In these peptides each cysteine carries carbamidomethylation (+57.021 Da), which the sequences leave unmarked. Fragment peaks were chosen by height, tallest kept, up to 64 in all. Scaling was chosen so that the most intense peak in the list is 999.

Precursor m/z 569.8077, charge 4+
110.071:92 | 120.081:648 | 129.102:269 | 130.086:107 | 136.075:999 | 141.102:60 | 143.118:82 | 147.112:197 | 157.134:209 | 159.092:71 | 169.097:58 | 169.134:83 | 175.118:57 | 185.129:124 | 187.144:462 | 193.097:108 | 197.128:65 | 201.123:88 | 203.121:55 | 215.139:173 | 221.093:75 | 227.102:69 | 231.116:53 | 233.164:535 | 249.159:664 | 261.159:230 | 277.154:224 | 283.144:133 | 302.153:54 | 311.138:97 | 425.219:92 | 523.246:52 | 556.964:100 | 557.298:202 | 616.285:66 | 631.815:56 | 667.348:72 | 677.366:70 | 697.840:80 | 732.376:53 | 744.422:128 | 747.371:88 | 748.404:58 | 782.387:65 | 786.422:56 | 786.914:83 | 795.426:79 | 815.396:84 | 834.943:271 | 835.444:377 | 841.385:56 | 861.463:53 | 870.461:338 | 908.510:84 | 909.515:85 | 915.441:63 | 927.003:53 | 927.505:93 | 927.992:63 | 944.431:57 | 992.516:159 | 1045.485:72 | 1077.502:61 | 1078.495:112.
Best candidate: LYFIAPSGHGLKPLDIEFMK
Probability correct: 99%
Modified residues: none
Chemical formula: C109H166N24O27S
Calculated mass: 2275.2075 Da
Precursor mass error: -2.5 ppm
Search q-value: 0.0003
Cleavage: one end was not made by the enzyme
Marked peaks: 147.112 y1; 425.219 y3; 667.348 y5; 992.516 y8; 786.422 y14^2; 834.943 y15^2; 556.964 y15^3; 870.461 y16^2; 927.003 y17^2; 277.154 b2; 129.102 y1-18; 130.086 y1-17; 861.463 y16-18^2; 249.159 a2; 141.102 internal AP-28; 157.134 internal IA-28; 169.097 internal AP; 185.129 internal IA; 233.164 internal FI-28; 261.159 internal FI; 283.144 internal YF-28; 311.138 internal YF; 110.071 imm. H; 120.081 imm. F; 136.075 imm. Y; 835.444 y15^2 M+1; 927.505 y17^2 M+1

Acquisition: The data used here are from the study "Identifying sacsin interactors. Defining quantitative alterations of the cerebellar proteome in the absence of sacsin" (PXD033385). Organisms in this study: Homo sapiens and Mus musculus. The sample: strain: C57BL/6; material: cerebellum; genotype: Sacs knockout; extract: whole tissue lysate (8 M urea); method: Orbitrap Exploris 480. Protease for the digest: trypsin. How were the ions fragmented? By HCD.